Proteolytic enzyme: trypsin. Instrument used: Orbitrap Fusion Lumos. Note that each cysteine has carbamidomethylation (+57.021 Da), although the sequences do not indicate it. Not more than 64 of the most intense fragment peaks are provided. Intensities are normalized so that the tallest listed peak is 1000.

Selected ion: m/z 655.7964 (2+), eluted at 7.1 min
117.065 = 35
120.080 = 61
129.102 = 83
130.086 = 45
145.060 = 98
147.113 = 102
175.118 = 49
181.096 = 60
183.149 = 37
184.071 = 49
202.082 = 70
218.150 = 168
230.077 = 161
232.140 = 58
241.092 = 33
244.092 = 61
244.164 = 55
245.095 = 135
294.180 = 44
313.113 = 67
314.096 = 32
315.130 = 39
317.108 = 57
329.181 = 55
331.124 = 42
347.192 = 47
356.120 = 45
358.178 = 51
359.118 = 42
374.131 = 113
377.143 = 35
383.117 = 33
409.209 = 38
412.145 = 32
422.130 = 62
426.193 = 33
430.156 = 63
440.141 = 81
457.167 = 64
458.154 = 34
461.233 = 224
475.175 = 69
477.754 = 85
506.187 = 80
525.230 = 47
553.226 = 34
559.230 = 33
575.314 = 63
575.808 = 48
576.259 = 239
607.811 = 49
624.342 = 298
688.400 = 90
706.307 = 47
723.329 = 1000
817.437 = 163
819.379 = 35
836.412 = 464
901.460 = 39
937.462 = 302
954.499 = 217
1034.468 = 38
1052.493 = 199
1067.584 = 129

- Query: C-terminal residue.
  That is lysine (K).

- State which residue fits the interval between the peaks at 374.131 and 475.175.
  The match is threonine (T): gap 101.044, residue mass 101.048.

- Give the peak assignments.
  117.065 (a2), 120.080 (imm(F)), 129.102 (y1-H2O), 130.086 (y1-NH3), 145.060 (b2), 147.113 (y1), 184.071 (int(SN-H2O)), 202.082 (int(SN)), 218.150 (y2), 230.077 (int(ND)), 241.092 (b3-H2O), 244.092 (int(NE)), 313.113 (int(NDT-H2O)), 315.130 (int(NEA)), 317.108 (int(SND)), 329.181 (y3-H2O), 331.124 (int(NDT)), 347.192 (y3), 356.120 (b4-H2O), 359.118 (int(DNE)), 374.131 (b4), 377.143 (int(FDN)), 430.156 (int(DNEA)), 457.167 (b5-H2O), 458.154 (b5-NH3), 461.233 (y4), 475.175 (b5), 506.187 (int(FDNE)), 559.230 (y5-NH3), 576.259 (y5), 706.307 (y6-NH3), 723.329 (y6), 819.379 (y7-NH3), 836.412 (y7), 937.462 (y8), 1034.468 (y9-H2O), 1052.493 (y9)

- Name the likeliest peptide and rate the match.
  #1 GSNDTIFDNEAK (confidence 99%)

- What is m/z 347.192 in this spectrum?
  The peak at m/z 347.192 is assigned to y3, which represents the last 3 residues (EAK), charge 1+.